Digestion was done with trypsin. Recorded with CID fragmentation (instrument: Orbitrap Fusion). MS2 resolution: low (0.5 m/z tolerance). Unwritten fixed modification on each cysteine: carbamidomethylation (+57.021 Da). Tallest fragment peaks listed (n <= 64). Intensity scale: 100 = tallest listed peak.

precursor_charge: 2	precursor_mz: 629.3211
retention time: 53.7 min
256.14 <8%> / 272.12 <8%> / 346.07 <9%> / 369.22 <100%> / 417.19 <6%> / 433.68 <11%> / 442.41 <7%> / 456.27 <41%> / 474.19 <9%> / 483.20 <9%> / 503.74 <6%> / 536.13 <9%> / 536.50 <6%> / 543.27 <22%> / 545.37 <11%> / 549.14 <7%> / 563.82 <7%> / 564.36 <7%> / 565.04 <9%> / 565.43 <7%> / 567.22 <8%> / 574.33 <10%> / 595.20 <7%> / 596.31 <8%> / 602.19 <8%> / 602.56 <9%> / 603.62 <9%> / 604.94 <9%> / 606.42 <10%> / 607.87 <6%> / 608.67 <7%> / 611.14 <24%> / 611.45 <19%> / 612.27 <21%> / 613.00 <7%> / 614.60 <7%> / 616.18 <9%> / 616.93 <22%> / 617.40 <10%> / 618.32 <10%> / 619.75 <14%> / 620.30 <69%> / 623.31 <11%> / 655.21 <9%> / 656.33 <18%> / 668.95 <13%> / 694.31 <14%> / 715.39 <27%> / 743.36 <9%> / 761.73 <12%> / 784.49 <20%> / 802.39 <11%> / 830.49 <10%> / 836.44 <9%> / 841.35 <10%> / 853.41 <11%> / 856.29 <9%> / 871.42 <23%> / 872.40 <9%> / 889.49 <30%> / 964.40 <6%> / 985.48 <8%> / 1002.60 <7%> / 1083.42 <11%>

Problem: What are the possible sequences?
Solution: SDSALQLSSPPR
Match confidence: very high

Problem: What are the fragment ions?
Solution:
272.12  y2 or b3-18
369.22  y3
456.27  y4
474.19  b5
543.27  y5
602.19  b6
620.30  precursor-18^2
656.33  y6
715.39  b7
784.49  y7
802.39  b8
871.42  b9-18
889.49  b9
1083.42  b11